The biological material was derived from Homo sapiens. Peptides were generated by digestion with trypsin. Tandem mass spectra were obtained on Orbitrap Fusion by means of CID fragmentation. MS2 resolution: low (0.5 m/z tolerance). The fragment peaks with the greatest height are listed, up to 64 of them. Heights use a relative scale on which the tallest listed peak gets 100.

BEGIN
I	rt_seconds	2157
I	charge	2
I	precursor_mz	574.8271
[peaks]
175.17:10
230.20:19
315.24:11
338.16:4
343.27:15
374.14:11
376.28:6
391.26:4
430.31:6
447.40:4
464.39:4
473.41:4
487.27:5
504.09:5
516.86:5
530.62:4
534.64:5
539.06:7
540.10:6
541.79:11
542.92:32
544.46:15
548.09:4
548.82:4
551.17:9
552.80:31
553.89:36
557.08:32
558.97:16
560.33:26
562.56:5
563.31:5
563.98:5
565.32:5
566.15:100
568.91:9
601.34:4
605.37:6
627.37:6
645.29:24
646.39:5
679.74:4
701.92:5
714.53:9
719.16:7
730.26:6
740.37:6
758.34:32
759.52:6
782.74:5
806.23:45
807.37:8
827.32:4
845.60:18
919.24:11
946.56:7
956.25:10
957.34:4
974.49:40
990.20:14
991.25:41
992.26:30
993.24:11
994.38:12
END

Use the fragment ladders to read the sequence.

Taking the precursor at m/z 574.8271 with its charge of 2+, we get a neutral mass of 1147.640 Da.

From a start of water plus a proton (19.018), the y ions read from the C-terminal end:
y1 175.17: +156.15 = R
y3 391.26: +216.09 = a gap, perhaps D + T, or E + S
y5 605.37: +214.11 = a gap, perhaps D + V, or L/I + T
y7 806.23: +200.86 = a gap, perhaps N + S
Between the last y ion and the whole peptide (MH+): 342.42 = L/I with the terminal +229.16

The b-ion series, read from the N-terminus, with a start of 1.007 (one proton):
b1 343.27: +342.26 = L/I with the terminal +229.16
b2 430.31: +87.04 = S
b3 544.46: +114.15 = N
b4 645.29: +100.83 = T
b5 758.34: +113.05 = L/I
b6 845.60: +87.26 = S
b7 974.49: +128.89 = E
From: last b ion; to: whole peptide (MH+ - H2O); difference: 156.15 = R

The match is [TMT6plex]-ISNTISER (calculated mass 1147.640 Da). Note that the steps do not separate L from I.

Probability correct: 0.99
Fragment ions:
566.15 prec-H2O++
806.23 y7
974.49 b7
758.34 b5
645.29 b4
845.60 b6
343.27 b1
544.46 b3
315.24 a1
374.14 y3-NH3
175.17 y1
807.37 y7 iso1
946.56 a7
627.37 b4-H2O
740.37 b5-H2O
430.31 b2
605.37 y5
759.52 b5 iso1
487.27 y4-NH3
646.39 b4 iso1
391.26 y3
827.32 b6-H2O